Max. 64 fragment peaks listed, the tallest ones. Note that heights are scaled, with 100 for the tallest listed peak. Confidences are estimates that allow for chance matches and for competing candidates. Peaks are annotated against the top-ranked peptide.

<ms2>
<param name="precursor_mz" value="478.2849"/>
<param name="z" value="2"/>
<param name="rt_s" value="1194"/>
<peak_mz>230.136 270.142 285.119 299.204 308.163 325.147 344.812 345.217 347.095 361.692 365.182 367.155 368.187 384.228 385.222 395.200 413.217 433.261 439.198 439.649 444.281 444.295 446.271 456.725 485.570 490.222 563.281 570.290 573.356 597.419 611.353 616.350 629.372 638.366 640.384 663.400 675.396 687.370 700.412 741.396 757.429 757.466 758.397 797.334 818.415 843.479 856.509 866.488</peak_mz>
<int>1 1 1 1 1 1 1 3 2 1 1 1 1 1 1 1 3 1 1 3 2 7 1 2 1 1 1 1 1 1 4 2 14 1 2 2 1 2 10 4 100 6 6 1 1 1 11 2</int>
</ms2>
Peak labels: 384.23 (b5), 444.30 (y4), 611.35 (b7), 629.37 (y6), 700.41 (y7), 757.43 (y8), 856.51 (y9)
Top hit: VVGAGQVVAR
Certainty: 0.99
PTMs: none
Molecular formula: C41H74N14O12
Intensity explained: 67%
Cleavages seen: 7 of 9
From protein: Periplasmic multidrug efflux lipoprotein (CCNA_03218, A0A0H3CCK1)
Organism: Caulobacter vibrioides
Order taken from the database: V8-R10

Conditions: Sample species: Caulobacter vibrioides NA1000. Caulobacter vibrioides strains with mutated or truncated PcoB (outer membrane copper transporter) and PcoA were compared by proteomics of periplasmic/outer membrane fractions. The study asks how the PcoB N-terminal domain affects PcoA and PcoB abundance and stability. Conditions of this sample: strain: NA1000; medium: PYE. Protease used: trypsin. Analysis was carried out on timsTOF Pro.